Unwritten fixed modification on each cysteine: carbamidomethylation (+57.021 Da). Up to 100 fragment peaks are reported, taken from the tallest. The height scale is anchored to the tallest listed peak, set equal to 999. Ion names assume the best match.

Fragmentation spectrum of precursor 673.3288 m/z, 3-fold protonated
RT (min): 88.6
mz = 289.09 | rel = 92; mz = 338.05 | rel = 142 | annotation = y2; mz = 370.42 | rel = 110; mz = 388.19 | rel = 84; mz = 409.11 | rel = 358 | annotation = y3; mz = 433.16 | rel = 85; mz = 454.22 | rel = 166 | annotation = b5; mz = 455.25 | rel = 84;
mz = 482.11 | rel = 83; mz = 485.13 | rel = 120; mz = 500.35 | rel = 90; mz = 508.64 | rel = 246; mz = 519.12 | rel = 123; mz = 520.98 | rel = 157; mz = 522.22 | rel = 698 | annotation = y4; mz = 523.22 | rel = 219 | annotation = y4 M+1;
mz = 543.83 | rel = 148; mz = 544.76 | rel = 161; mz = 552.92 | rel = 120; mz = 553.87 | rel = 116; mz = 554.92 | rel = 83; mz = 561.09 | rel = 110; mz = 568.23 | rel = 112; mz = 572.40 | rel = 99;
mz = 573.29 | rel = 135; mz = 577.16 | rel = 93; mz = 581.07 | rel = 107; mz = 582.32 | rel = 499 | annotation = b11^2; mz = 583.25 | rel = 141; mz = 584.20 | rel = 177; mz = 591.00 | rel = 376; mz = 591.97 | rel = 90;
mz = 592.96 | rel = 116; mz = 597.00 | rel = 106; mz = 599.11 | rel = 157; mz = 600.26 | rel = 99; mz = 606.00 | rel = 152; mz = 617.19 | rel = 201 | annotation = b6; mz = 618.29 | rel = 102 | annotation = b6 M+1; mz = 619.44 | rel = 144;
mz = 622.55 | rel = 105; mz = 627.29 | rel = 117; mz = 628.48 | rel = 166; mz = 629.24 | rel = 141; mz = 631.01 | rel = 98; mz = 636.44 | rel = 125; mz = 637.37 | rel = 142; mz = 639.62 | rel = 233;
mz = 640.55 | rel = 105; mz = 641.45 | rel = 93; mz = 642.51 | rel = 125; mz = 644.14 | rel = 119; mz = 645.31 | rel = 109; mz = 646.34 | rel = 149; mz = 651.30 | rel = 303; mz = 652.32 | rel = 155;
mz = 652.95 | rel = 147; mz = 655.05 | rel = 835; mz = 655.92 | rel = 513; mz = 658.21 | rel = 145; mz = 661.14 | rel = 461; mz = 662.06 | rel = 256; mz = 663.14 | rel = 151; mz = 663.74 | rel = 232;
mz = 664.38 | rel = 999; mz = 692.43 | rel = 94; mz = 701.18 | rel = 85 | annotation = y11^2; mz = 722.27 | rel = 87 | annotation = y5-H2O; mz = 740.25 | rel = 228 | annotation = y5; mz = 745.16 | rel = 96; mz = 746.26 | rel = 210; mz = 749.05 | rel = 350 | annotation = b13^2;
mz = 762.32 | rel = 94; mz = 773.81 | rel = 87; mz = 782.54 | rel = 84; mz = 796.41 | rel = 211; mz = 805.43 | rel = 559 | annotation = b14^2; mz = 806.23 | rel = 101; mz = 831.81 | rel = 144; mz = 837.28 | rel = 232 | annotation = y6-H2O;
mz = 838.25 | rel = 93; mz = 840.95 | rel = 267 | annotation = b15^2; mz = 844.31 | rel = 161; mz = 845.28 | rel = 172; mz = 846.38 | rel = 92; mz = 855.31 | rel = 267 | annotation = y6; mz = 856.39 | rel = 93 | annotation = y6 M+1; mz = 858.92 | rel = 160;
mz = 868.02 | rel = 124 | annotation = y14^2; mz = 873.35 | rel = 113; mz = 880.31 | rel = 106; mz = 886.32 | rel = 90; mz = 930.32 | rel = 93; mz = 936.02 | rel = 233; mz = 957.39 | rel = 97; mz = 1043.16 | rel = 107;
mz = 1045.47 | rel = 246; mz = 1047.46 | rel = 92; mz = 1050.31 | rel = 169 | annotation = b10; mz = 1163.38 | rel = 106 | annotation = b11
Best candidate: LAVGLYDGM[Oxidation]NLDW[Dioxidation]LAYR (very likely)
Elemental formula: C91H136N22O28S
Calculated mass: 2016.9615 Da
Matched intensity: 27%
Bonds covered: 9 of 16
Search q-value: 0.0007
Protein: Tryptophanase (tnaA, Q8XB34)
Organism: Escherichia coli
Precursor neutral mass: 2016.965 Da
Order not shown by the fragments: L1-V3, G4-L5, D7-N10, Y16-R17

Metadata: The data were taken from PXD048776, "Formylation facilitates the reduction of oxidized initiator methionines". The sample is from Escherichia coli. The sample: method: C18 nanoLC, Orbitrap Fusion Lumos, positive mode, DDA CID. Proteolysis: trypsin. Fragmentation was done with CID. Fragment masses are of low resolution, good to about 0.5 m/z.